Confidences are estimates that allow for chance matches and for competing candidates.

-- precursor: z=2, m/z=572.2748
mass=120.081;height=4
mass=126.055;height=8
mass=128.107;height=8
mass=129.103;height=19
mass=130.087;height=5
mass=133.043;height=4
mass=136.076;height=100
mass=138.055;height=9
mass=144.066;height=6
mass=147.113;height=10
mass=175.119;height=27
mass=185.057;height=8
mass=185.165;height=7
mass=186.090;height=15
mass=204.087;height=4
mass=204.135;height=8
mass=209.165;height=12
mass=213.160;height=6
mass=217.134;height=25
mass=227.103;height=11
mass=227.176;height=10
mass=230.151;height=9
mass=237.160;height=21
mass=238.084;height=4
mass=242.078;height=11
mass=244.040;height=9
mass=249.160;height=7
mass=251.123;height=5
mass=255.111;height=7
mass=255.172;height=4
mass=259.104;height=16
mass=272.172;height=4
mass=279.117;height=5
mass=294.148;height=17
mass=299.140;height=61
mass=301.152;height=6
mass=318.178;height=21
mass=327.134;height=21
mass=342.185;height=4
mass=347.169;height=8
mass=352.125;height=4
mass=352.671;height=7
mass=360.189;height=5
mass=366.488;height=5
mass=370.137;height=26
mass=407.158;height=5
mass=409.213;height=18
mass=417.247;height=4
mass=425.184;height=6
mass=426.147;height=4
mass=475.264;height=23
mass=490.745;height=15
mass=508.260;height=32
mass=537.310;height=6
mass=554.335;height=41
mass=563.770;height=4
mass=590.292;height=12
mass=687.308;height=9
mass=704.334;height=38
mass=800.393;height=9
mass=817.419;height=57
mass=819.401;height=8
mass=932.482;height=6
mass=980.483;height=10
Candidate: YYLNDKGDR - 99%
Molecular formula: C50H74N14O17; Calculated mass: 1142.5356 Da; Mass error: -0.5 ppm; Intensity explained: 47%; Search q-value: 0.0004; From protein: H/ACA ribonucleoprotein complex subunit 3 (A0A8R2AI40); Location: 5-13; Taxon: Bombyx mori; Neutral mass: 1142.535 Da
What each peak is: {"136.076": "immonium Y", "175.119": "y1", "299.140": "a2", "301.152": "DKG internal", "327.134": "b2", "347.169": "y3", "352.671": "y6 2+", "409.213": "y7 2+", "475.264": "y4", "490.745": "y8 2+", "590.292": "y5", "687.308": "y6-NH3", "704.334": "y6", "800.393": "y7-NH3", "817.419": "y7", "980.483": "y8"}

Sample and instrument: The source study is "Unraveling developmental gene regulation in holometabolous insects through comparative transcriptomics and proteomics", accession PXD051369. Sampled organism(s): Bombyx mori. Conditions of this sample: material: whole animal; time: pupa, day 3 post-pupation; stage: pupa. Digestion was done with trypsin. Fragmentation: HCD; instrument: Orbitrap Exploris 480.